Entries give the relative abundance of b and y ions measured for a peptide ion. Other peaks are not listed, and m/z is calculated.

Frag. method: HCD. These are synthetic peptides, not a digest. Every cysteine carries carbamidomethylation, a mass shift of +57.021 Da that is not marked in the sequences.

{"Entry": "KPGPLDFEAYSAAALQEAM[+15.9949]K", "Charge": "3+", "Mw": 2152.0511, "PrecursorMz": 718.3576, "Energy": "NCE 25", "msms": [[147.11,27,"y1"],[294.15,15,"y2"],[365.19,14,"y3"],[368.19,11,"y6 2+"],[403.71,13,"y7 2+"],[439.23,17,"y8 2+"],[478.25,6,"b9 2+"],[494.23,34,"y4"],[518.26,12,"y10 2+"],[559.78,14,"b10 2+"],[603.30,19,"b11 2+"],[622.29,75,"y5"],[635.31,11,"y12 2+"],[638.81,38,"b12 2+"],[674.33,45,"b13 2+"],[709.85,72,"b14 2+"],[735.37,100,"y6"],[766.39,16,"b15 2+"],[806.41,100,"y7"],[877.44,87,"y8"],[884.45,22,"b8"],[948.48,42,"y9"],[955.49,49,"b9"],[1035.51,27,"y10"],[1118.55,22,"b10"],[1276.62,16,"b12"]]}

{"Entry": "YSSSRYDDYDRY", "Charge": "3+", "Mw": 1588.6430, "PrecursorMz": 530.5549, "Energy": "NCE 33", "msms": [[182.08,4,"y1"],[251.10,7,"b2"],[338.18,12,"y2"],[430.18,1,"b7 2+"],[453.21,6,"y3"],[505.20,1,"y7 2+"],[581.27,1,"b5"],[583.25,2,"y8 2+"],[616.27,16,"y4"],[626.77,7,"y9 2+"],[670.28,55,"y10 2+"],[704.79,8,"b11 2+"],[713.80,100,"y11 2+"],[731.30,7,"y5"],[846.33,4,"y6"],[974.39,1,"b8"],[1009.39,4,"y7"]]}

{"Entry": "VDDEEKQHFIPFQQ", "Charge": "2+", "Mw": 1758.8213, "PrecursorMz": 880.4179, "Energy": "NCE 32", "msms": [[147.08,11,"y1"],[215.10,5,"b2"],[275.14,31,"y2"],[330.13,5,"b3"],[422.20,9,"y3"],[459.17,4,"b4"],[491.22,6,"b8 2+"],[519.26,100,"y4"],[564.75,9,"b9 2+"],[588.21,6,"b5"],[621.29,6,"b10 2+"],[632.34,7,"y5"],[669.82,3,"b11 2+"],[716.31,4,"b6"],[743.35,3,"b12 2+"],[807.38,4,"b13 2+"],[844.37,11,"b7"],[916.47,3,"y7"],[981.43,13,"b8"],[1128.50,28,"b9"],[1172.62,2,"y9"],[1241.58,70,"b10"],[1338.63,1,"b11"],[1485.70,4,"b12"]]}

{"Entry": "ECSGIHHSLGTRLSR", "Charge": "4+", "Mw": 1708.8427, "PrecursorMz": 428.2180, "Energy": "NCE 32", "msms": [[175.12,19,"y1"],[290.08,2,"b2"],[342.86,13,"y9 3+"],[345.21,6,"y6 2+"],[375.24,2,"y3"],[388.55,57,"y10 3+"],[401.75,8,"y7 2+"],[426.25,9,"y11 3+"],[445.25,75,"y12 3+"],[445.26,75,"y8 2+"],[474.26,100,"y13 3+"],[513.79,77,"y9 2+"],[527.61,10,"y14 3+"],[582.32,37,"y10 2+"],[638.87,2,"y11 2+"]]}

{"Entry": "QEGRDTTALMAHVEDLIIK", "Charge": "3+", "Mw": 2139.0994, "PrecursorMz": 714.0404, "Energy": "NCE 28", "msms": [[147.11,53,"y1"],[260.20,51,"y2"],[373.28,6,"y3"],[430.20,18,"b8 2+"],[483.78,52,"y8 2+"],[486.36,25,"y4"],[486.74,29,"b9 2+"],[519.30,11,"y9 2+"],[552.26,21,"b10 2+"],[584.82,7,"y10 2+"],[587.78,5,"b11 2+"],[656.31,51,"b12 2+"],[705.84,45,"b13 2+"],[730.43,28,"y6"],[770.36,12,"b14 2+"],[827.88,73,"b15 2+"],[829.50,35,"y7"],[859.39,15,"b8"],[884.42,100,"b16 2+"],[940.96,85,"b17 2+"],[966.56,34,"y8"],[972.47,27,"b9"],[997.50,28,"b18 2+"],[1037.60,19,"y9"],[1103.52,19,"b10"],[1168.64,7,"y10"],[1174.55,30,"b11"]]}

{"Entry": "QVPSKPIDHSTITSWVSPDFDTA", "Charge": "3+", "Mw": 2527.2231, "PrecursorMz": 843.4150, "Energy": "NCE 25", "msms": [[191.10,64,"y2"],[228.13,48,"b2"],[306.13,10,"y3"],[652.35,13,"b12 2+"],[665.28,100,"y6"],[746.39,19,"b14 2+"],[752.31,65,"y7"],[839.43,28,"b15 2+"],[851.38,9,"y8"],[888.97,51,"b16 2+"],[932.48,42,"b17 2+"],[1038.52,23,"b19 2+"],[1059.01,9,"y19 2+"],[1151.06,20,"y21 2+"],[1190.62,9,"b11"]]}

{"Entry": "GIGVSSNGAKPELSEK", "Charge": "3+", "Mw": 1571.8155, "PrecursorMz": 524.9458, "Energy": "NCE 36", "msms": [[147.11,27,"y1"],[171.11,28,"b2"],[228.13,17,"b3"],[276.16,9,"y2"],[363.19,19,"y3"],[476.27,15,"y4"],[479.76,6,"y9 2+"],[536.79,10,"y10 2+"],[580.30,17,"y11 2+"],[605.31,3,"y5"],[615.31,11,"b7"],[623.82,52,"y12 2+"],[673.35,7,"y13 2+"],[701.86,34,"y14 2+"],[702.37,100,"y6"],[830.46,17,"y7"],[901.50,14,"y8"],[958.52,17,"y9"],[1072.56,10,"y10"],[1159.60,6,"y11"],[1246.63,10,"y12"]]}

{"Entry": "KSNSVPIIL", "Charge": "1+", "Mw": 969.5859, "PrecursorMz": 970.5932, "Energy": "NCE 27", "msms": [[455.32,30,"y4"],[516.28,100,"b5"],[726.41,25,"b7"],[839.50,41,"b8"]]}

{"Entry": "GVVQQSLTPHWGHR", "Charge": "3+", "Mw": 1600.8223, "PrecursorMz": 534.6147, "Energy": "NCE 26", "msms": [[157.10,35,"b2"],[175.12,28,"y1"],[256.17,32,"b3"],[346.67,21,"y5 2+"],[395.20,45,"y6 2+"],[445.72,36,"y7 2+"],[545.78,68,"y9 2+"],[609.81,100,"y10 2+"],[673.84,58,"y11 2+"],[692.34,19,"y5"],[723.37,100,"y12 2+"],[789.39,53,"y6"]]}

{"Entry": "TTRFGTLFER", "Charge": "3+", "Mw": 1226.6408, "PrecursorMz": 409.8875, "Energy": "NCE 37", "msms": [[175.12,73,"y1"],[180.11,1,"b3 2+"],[203.10,4,"b2"],[226.12,6,"y3 2+"],[253.64,1,"b4 2+"],[282.15,1,"b5 2+"],[282.66,1,"y4 2+"],[304.16,39,"y2"],[359.20,13,"b3"],[451.23,100,"y3"],[506.27,2,"b4"],[513.28,7,"y8 2+"],[527.27,1,"b9 2+"],[563.29,16,"b5"],[563.80,15,"y9 2+"],[564.31,36,"y4"],[664.34,14,"b6"],[665.36,7,"y5"],[722.38,6,"y6"],[777.43,2,"b7"],[869.45,6,"y7"],[924.49,2,"b8"]]}

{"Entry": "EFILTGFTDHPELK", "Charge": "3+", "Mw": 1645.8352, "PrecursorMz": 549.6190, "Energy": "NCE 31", "msms": [[147.11,17,"y1"],[260.20,24,"y2"],[277.12,30,"b2"],[312.18,1,"y5 2+"],[389.24,2,"y3"],[390.20,7,"b3"],[420.22,10,"y7 2+"],[486.29,35,"y4"],[493.75,16,"y8 2+"],[503.29,2,"b4"],[522.26,54,"y9 2+"],[572.79,100,"y10 2+"],[623.35,17,"y5"],[629.33,58,"y11 2+"],[685.87,12,"y12 2+"],[738.38,13,"y6"],[759.40,2,"y13 2+"],[839.43,24,"y7"],[986.49,8,"y8"],[1043.52,21,"y9"],[1144.56,16,"y10"]]}

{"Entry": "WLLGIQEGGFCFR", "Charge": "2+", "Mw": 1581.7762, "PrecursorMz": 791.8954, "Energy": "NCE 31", "msms": [[175.12,5,"y1"],[300.17,44,"b2"],[413.25,6,"b3"],[470.28,16,"b4"],[482.22,6,"y3"],[629.29,4,"y4"],[642.31,5,"y11 2+"],[686.31,8,"y5"],[743.33,45,"y6"],[872.37,37,"y7"],[1000.43,68,"y8"],[1113.51,18,"y9"],[1170.54,100,"y10"],[1283.62,74,"y11"],[1396.70,10,"y12"]]}